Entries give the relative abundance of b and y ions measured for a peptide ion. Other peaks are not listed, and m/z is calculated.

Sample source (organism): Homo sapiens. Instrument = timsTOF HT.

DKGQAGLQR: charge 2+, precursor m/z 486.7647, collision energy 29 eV
244.129 30 b2
473.283 27 y4
500.246 21 b5
544.320 46 y5
672.379 38 y6
729.400 100 y7
857.495 25 y8

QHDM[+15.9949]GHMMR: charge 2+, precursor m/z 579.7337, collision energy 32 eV
306.159 100 y2
437.200 59 y3
574.259 51 y4
631.280 79 y5
778.316 47 y6
893.343 40 y7

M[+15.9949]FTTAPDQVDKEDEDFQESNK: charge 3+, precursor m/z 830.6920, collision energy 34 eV
295.111 43 b2
348.188 21 y3
396.159 10 b3
477.230 23 y4
497.206 27 b4
568.244 13 b5
605.289 14 y5
665.296 37 b6
684.799 17 y11(2+)
690.311 22 b12(2+)
742.313 18 y12(2+)
747.824 25 b13(2+)
752.357 18 y6
780.323 13 b7
791.847 31 y13(2+)
812.346 21 b14(2+)
855.876 24 y14(2+)
867.384 16 y7
869.859 11 b15(2+)
913.390 19 y15(2+)
961.916 100 y16(2+)
996.427 14 y8
997.435 44 y17(2+)
1007.423 21 b17(2+)
1007.450 11 b9
1047.958 19 y18(2+)
1071.944 15 b18(2+)
1098.482 68 y19(2+)
1111.454 18 y9
1122.477 11 b10
1172.017 33 y20(2+)
1172.482 13 b20(2+)
1240.496 35 y10
1483.618 11 y12

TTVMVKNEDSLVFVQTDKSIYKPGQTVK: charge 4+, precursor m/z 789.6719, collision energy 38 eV
302.171 22 b3
433.212 61 b4
509.747 71 b9(2+)
517.306 15 y9(2+)
532.309 28 y5
553.263 45 b10(2+)
609.805 39 b11(2+)
624.869 58 y11(2+)
629.362 100 y6
659.340 41 b12(2+)
732.906 28 y13(2+)
757.457 50 y7
796.936 32 y14(2+)
846.470 34 y15(2+)
903.460 23 b8
920.004 64 y16(2+)
920.520 70 y8
969.538 89 y17(2+)
1018.487 28 b9
1018.522 59 b18(2+)
1033.604 18 y9
1069.596 22 y19(2+)
1105.519 36 b10
1120.636 38 y10
1191.631 60 y21(2+)
1218.604 76 b11
1248.653 60 y22(2+)
1317.672 20 b12

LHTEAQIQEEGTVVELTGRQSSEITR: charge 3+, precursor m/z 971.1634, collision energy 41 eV
251.150 55 b2
352.198 70 b3
552.278 67 b5
680.336 76 b6
738.394 67 y13(2+)
793.420 56 b7
921.479 82 b8
1050.521 50 b9
1060.035 85 y19(2+)
1116.577 58 y20(2+)
1216.125 98 y22(2+)
1280.646 89 y23(2+)
1331.170 100 y24(2+)

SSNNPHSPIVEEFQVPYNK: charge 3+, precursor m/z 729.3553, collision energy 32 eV
261.156 15 y2
289.114 16 b3
362.654 20 b7(2+)
403.157 5 b4
424.219 18 y3
448.237 17 y7(2+)
467.723 9 b9(2+)
500.210 5 b5
512.759 20 y8(2+)
517.257 15 b10(2+)
521.272 100 y4
577.280 11 y9(2+)
581.778 17 b11(2+)
620.340 33 y5
626.814 26 y10(2+)
637.269 5 b6
646.299 22 b12(2+)
719.833 12 b13(2+)
724.301 19 b7
731.882 14 y12(2+)
748.399 29 y6
775.398 10 y13(2+)
783.863 30 b14(2+)
821.354 9 b8
833.397 25 b15(2+)
881.923 12 b16(2+)
892.454 17 y15(2+)
895.467 26 y7
934.438 27 b9
949.476 10 y16(2+)
963.455 12 b17(2+)
1006.497 12 y17(2+)
1024.510 16 y8
1033.506 32 b10
1153.552 31 y9
1162.549 14 b11
1252.621 8 y10
1291.591 8 b12
1438.660 9 b13

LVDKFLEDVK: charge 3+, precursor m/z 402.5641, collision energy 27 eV
456.282 53 b4
490.251 77 y4
497.266 59 y8(2+)
603.335 61 y5
603.350 42 b5
750.403 100 y6
993.525 43 y8

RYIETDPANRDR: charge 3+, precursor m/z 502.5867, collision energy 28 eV
364.694 100 y6(2+)
433.256 18 b3
472.731 28 y8(2+)
537.252 24 y9(2+)
562.298 14 b4
593.794 18 y10(2+)
666.321 18 b11(2+)
675.326 17 y11(2+)
778.373 53 b6

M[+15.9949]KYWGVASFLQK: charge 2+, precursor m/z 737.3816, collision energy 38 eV
275.171 41 y2
276.138 41 b2
439.201 67 b3
535.324 19 y4
622.356 21 y5
625.280 22 b4
682.302 49 b5
693.393 58 y6
781.370 29 b6
792.461 34 y7
849.483 100 y8
852.407 32 b7
939.439 47 b8
1035.562 34 y9
1086.508 19 b9
1198.625 27 y10
1199.592 25 b10
1326.720 16 y11

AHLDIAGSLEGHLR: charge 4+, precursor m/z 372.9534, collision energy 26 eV
322.187 22 b3
425.262 28 y3
437.214 37 b4
482.283 100 y4
550.298 47 b5
611.326 91 y5
724.410 27 y6